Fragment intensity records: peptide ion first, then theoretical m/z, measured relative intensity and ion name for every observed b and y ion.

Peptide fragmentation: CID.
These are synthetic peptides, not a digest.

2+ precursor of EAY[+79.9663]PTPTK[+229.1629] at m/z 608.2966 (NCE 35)
338.216 | 2 y4²⁺ / 376.276 | 15 y1 / 386.742 | 40 y5²⁺ / 444.117 | 29 b3 / 477.323 | 5 y2 /
508.257 | 27 y6²⁺ / 541.169 | 1 b4 / 543.775 | 2 y7²⁺ / 574.376 | 100 y3 / 642.217 | 5 b5 /
675.424 | 3 y4 / 772.477 | 90 y5 / 840.318 | 2 b7 / 1015.506 | 1 y6

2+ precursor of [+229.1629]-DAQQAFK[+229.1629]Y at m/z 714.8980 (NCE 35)
345.197 | 27 b1 / 416.234 | 14 b2 / 539.339 | 21 y2 / 544.293 | 22 b3 / 624.361 | 100 b7²⁺ /
672.351 | 28 b4 / 686.407 | 28 y3 / 743.389 | 21 b5 / 757.445 | 26 y4 / 885.503 | 18 y5 /
890.457 | 17 b6 / 1013.562 | 12 y6 / 1084.599 | 27 y7

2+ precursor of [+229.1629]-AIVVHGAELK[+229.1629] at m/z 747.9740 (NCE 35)
301.207 | 27 b1 / 375.247 | 2 b5²⁺ / 376.276 | 34 y1 / 414.291 | 50 b2 / 439.276 | 1 b7²⁺ /
442.264 | 5 y6²⁺ / 489.360 | 41 y2 / 491.798 | 4 y7²⁺ / 503.798 | 3 b8²⁺ / 513.360 | 84 b3 /
541.332 | 2 y8²⁺ / 560.340 | 17 b9²⁺ / 597.874 | 9 y9²⁺ / 612.428 | 100 b4 / 618.402 | 19 y3 /
689.440 | 19 y4 / 749.487 | 2 b5 / 806.509 | 11 b6 / 877.546 | 12 b7 / 883.520 | 90 y6 /
982.588 | 56 y7 / 1006.588 | 24 b8 / 1081.657 | 34 y8 / 1119.672 | 14 b9 / 1194.741 | 10 y9

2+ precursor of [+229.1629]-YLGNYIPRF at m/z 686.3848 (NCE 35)
322.187 | 1 y2 / 393.234 | 32 b1 / 419.240 | 21 y3 / 506.318 | 20 b2 / 532.324 | 8 y4 /
563.339 | 29 b3 / 603.845 | 74 b8²⁺ / 695.388 | 6 y5 / 809.430 | 25 y6 / 840.445 | 67 b5 /
866.452 | 40 y7 / 953.529 | 100 b6 / 979.536 | 47 y8 / 1050.582 | 2 b7

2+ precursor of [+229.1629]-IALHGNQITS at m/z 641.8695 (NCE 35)
343.254 | 2 b1 / 414.291 | 3 b2 / 418.253 | 9 b6²⁺ / 482.282 | 100 b7²⁺ / 527.375 | 9 b3 /
538.824 | 60 b8²⁺ / 589.348 | 19 b9²⁺ / 619.305 | 2 y6 / 664.434 | 13 b4 / 721.456 | 3 b5 /
756.363 | 4 y7 / 835.499 | 4 b6 / 869.448 | 1 y8 / 940.485 | 1 y9 / 963.557 | 2 b7 /
1076.641 | 1 b8

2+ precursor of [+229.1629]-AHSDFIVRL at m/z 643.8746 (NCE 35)
288.203 | 3 y2 / 301.207 | 28 b1 / 320.666 | 14 b4²⁺ / 387.271 | 4 y3 / 394.200 | 31 b5²⁺ /
438.266 | 23 b2 / 450.742 | 21 b6²⁺ / 493.775 | 8 y8²⁺ / 500.355 | 10 y4 / 525.298 | 13 b3 /
578.327 | 66 b8²⁺ / 640.325 | 1 b4 / 647.424 | 100 y5 / 762.451 | 7 y6 / 787.394 | 19 b5 /
849.483 | 20 y7 / 900.478 | 22 b6 / 986.542 | 30 y8 / 999.546 | 15 b7

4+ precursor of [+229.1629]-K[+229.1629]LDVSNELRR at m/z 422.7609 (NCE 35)
166.114 | 1 y2²⁺ / 175.119 | 23 y1 / 222.656 | 90 y3²⁺ / 229.801 | 7 y5³⁺ / 287.177 | 2 y4²⁺ /
294.218 | 5 b1²⁺ / 331.220 | 4 y2 / 344.198 | 2 y5²⁺ / 350.760 | 7 b2²⁺ / 367.872 | 3 y9³⁺ /
387.714 | 4 y6²⁺ / 408.273 | 100 b3²⁺ / 437.249 | 75 y7²⁺ / 444.304 | 6 y3 / 457.807 | 28 b4²⁺ /
494.762 | 4 y8²⁺ / 501.323 | 14 b5²⁺ / 505.308 | 63 b9³⁺ / 551.304 | 10 y9²⁺ / 558.345 | 42 b6²⁺ /
573.347 | 1 y4 / 587.428 | 1 b1 / 622.866 | 79 b7²⁺ / 679.408 | 7 b8²⁺ / 687.390 | 7 y5 /
700.512 | 1 b2 / 757.459 | 2 b9²⁺

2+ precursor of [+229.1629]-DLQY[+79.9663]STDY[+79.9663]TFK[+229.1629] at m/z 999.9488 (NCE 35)
345.197 | 17 b1 / 376.276 | 16 y1 / 458.281 | 9 b2 / 523.344 | 9 y2 / 586.340 | 14 b3 /
624.392 | 9 y3 / 771.312 | 1 y9²⁺ / 827.854 | 3 y10²⁺ / 829.369 | 21 b4 / 867.422 | 34 y4 /
916.401 | 4 b5 / 982.448 | 100 y5 / 1017.449 | 2 b6 / 1083.496 | 4 y6 / 1132.476 | 32 b7 /
1170.528 | 15 y7 / 1375.506 | 4 b8 / 1413.558 | 7 y8 / 1476.553 | 1 b9 / 1623.622 | 4 b10 /
1654.700 | 13 y10

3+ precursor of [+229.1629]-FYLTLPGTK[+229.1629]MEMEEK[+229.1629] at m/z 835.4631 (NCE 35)
376.276 | 61 y1 / 377.239 | 24 b1 / 505.318 | 21 y2 / 513.246 | 6 y6²⁺ / 540.302 | 18 b2 /
634.361 | 3 y3 / 653.386 | 18 b3 / 691.875 | 9 y7²⁺ / 740.452 | 18 b9²⁺ / 742.399 | 12 y8²⁺ /
754.434 | 33 b4 / 765.401 | 18 y4 / 770.909 | 33 y9²⁺ / 805.973 | 9 b10²⁺ / 819.436 | 100 y10²⁺ /
867.518 | 33 b5 / 870.494 | 27 b11²⁺ / 875.978 | 18 y11²⁺ / 894.444 | 12 y5 / 926.502 | 30 y12²⁺ /
936.014 | 9 b12²⁺ / 964.570 | 6 b6 / 983.044 | 39 y13²⁺ / 1000.536 | 21 b13²⁺ / 1021.592 | 3 b7 /
1025.484 | 15 y6 / 1064.575 | 30 y14²⁺ / 1122.640 | 6 b8 / 1479.898 | 3 b9 / 1483.790 | 6 y8 /
1637.864 | 9 y10